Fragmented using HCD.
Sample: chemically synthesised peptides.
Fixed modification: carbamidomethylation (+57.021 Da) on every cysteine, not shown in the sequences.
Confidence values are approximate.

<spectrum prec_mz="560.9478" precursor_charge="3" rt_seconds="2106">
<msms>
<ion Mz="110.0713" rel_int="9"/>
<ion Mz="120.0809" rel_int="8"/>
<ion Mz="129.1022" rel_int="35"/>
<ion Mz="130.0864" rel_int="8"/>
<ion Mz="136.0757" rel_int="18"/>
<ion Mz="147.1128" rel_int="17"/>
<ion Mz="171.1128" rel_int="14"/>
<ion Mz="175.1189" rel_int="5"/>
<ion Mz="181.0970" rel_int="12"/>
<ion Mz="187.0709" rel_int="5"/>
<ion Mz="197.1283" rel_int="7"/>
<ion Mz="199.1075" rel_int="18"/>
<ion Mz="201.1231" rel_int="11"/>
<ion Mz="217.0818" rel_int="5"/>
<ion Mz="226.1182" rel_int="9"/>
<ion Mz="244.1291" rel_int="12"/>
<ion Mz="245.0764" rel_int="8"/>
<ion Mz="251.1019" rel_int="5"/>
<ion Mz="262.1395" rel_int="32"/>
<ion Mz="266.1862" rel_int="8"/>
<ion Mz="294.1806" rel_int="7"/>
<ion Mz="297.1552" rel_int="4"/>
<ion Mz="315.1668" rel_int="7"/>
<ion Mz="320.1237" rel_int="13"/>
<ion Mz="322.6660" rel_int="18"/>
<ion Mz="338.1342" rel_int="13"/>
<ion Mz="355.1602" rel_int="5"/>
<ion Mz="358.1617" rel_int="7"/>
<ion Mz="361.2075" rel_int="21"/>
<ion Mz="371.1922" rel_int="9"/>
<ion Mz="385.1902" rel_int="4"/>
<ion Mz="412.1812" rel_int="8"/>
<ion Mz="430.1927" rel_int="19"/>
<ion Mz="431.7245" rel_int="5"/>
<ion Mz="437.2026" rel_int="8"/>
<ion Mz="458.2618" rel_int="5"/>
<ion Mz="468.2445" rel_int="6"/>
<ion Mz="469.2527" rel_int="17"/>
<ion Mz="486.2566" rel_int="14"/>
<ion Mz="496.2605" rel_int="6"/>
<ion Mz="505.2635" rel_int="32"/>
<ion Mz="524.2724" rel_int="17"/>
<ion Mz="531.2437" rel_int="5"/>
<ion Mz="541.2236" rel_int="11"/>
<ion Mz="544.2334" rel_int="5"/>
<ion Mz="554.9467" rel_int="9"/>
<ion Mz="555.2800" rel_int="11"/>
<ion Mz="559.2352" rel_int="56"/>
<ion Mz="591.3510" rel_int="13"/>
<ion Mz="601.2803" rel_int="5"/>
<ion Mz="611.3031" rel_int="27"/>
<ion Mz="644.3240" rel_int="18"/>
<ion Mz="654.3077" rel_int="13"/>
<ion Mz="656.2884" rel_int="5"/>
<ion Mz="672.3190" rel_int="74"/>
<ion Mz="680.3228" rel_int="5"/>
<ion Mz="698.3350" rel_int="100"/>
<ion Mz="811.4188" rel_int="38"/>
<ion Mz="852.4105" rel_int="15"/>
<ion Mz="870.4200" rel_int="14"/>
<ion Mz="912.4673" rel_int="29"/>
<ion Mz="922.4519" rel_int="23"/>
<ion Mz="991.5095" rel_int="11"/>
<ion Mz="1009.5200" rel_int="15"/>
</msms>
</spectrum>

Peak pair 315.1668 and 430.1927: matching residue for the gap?
The separation is 115.0259, consistent with aspartate (D) at residue mass 115.0269.

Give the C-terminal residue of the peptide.
Lysine, written K.

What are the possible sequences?
ADKDEIPTISSYVDK, probability 99%

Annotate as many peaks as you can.
y1-H2O 129.1022
y1-NH3 130.0864
immonium Y 136.0757
y1 147.1128
internal PT-CO 171.1128
internal PT-H2O 181.0970
b2 187.0709
internal PT 199.1075
internal IS 201.1231
internal DE-CO 217.0818
y2-H2O 244.1291
internal DE 245.0764
internal SY 251.1019
y2 262.1395
b3-H2O 297.1552
b3 315.1668
internal SSY-H2O 320.1237
internal SSY 338.1342
internal DEI 358.1617
y3 361.2075
b7²⁺ 385.1902
b4-H2O 412.1812
b4 430.1927
internal SSYV 437.2026
internal KDEI 486.2566
y9-H2O²⁺ 496.2605
y9²⁺ 505.2635
y4 524.2724
a5 531.2437
b5-H2O 541.2236
p-H2O³⁺ 554.9467
p-H2O³⁺ M+1 555.2800
b5 559.2352
y5 611.3031
a6 644.3240
b6-H2O 654.3077
b6 672.3190
y6-H2O 680.3228
y6 698.3350
y7 811.4188
b8-H2O 852.4105
b8 870.4200
y8 912.4673
y9-H2O 991.5095
y9 1009.5200

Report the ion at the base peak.
m/z 698.3350, ion y6, the last 6 residues (SSYVDK), charge 1+.

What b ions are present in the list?
b2, b3, b4, b5, b6, b7 and b8.

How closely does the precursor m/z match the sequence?
m/z (calc) = 560.9491; error = -2.3 ppm.

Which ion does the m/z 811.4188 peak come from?
m/z 811.4188, ion y7, the last 7 residues (ISSYVDK), charge 1+.